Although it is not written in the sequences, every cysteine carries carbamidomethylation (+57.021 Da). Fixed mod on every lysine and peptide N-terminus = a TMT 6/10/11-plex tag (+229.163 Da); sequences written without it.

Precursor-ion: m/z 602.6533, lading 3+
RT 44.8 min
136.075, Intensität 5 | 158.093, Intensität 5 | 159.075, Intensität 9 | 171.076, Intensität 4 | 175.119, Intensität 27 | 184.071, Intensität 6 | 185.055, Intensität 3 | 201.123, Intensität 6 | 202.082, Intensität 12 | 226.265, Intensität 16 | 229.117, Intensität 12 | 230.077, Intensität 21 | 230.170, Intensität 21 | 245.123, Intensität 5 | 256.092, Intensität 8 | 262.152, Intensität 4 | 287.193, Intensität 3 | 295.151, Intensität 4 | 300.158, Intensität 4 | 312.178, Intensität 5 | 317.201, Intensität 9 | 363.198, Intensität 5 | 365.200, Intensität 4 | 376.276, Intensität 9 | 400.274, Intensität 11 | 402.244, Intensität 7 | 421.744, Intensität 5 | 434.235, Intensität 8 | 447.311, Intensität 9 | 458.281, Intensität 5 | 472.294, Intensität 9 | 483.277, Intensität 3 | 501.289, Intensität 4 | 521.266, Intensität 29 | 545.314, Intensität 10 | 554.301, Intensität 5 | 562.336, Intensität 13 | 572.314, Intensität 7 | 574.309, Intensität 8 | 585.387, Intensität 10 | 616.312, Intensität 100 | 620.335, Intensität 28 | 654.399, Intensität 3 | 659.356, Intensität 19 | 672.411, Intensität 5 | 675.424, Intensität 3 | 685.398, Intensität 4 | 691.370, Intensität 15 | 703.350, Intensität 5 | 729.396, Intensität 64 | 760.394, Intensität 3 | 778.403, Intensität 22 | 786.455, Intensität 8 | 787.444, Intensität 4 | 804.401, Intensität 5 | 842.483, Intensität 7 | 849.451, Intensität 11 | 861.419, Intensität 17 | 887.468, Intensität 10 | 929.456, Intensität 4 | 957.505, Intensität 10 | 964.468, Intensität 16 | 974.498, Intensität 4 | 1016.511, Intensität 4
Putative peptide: SPSDLLDASAVSATSR [secure, 99%]
Mods: only the fixed ones; Calculated monoisotopic mass: 1804.9370 Da; Intensity explained: 58%; Backbone bonds with an ion: 14 of 15; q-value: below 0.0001
Annotated peaks: 158.093 -> y(1)-NH3 | 159.075 -> AS internal | 175.119 -> y(1) | 201.123 -> DL-CO internal | 229.117 -> DL internal | 230.170 -> intact tag | 245.123 -> y(2)-NH3 | 262.152 -> y(2) | 317.201 -> b(1) | 363.198 -> y(3) | 434.235 -> y(4) | 483.277 -> b(3)-H2O | 501.289 -> b(3) | 521.266 -> y(5) | 616.312 -> b(4) | 620.335 -> y(6) | 691.370 -> y(7) | 729.396 -> b(5) | 760.394 -> y(8)-H2O | 778.403 -> y(8) | 842.483 -> b(6) | 957.505 -> b(7) | 964.468 -> y(10)

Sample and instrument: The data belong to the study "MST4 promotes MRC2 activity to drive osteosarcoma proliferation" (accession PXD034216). Derived from Homo sapiens. Sample conditions: strain: SaOS-2; material: osteosarcoma cells; tmt mix: MST4 overexpression and empty vector control, three replicates each. The digestion used trypsin. Fragmentation: HCD; instrument: Orbitrap Fusion.